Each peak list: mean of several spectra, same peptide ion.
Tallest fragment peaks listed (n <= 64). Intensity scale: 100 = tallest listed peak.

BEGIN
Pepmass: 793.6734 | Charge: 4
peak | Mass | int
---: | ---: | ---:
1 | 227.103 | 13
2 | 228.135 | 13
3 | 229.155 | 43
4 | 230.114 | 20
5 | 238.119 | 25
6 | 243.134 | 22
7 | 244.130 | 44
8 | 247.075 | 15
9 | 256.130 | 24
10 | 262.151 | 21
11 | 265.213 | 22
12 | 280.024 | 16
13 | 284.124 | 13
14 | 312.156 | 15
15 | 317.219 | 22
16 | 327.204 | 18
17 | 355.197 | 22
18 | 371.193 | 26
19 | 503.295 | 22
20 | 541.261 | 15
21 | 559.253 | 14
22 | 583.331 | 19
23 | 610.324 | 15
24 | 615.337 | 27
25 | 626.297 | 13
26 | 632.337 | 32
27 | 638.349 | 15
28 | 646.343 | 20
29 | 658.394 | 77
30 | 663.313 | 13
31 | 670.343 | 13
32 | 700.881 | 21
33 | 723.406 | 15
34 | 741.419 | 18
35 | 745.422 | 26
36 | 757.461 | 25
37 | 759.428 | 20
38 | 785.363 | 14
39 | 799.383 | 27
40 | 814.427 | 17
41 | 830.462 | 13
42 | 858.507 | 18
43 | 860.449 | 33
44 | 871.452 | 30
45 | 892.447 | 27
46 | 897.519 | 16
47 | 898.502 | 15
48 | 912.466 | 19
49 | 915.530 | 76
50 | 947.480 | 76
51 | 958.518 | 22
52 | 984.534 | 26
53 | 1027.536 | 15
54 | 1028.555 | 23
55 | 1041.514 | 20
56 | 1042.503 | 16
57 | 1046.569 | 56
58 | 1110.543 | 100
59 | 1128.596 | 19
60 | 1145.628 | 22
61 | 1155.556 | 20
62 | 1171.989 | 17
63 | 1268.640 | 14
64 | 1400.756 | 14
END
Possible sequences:
  TTTTQLLAQWSQLLGEPSAVMGTVGNGLLGK (0.90)
Modified residues: none
Bonds covered: 12 of 30
Order not fixed by the main ion series: T1-L6, W10-E16, P17-A19, G25-L28, L29-K31
What each peak is: 658.394 y7; 915.530 y10; 1046.569 y11; 757.461 y8; 238.119 internal PSA-H2O; 256.130 internal PSA; 1028.555 y11-H2O; 958.518 b9; 1145.628 y12; 355.197 internal PSAV; 317.219 y3; 700.881 y15(2+); 646.343 b6; 759.428 b7; 1128.596 y12-NH3; 741.419 b7-H2O; 858.507 y9; 897.519 y10-H2O; 898.502 y10-NH3; 1400.756 y15; 830.462 b8; 284.124 internal GEP

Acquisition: The sample comes from Escherichia coli. The peptide ions were fragmented by HCD.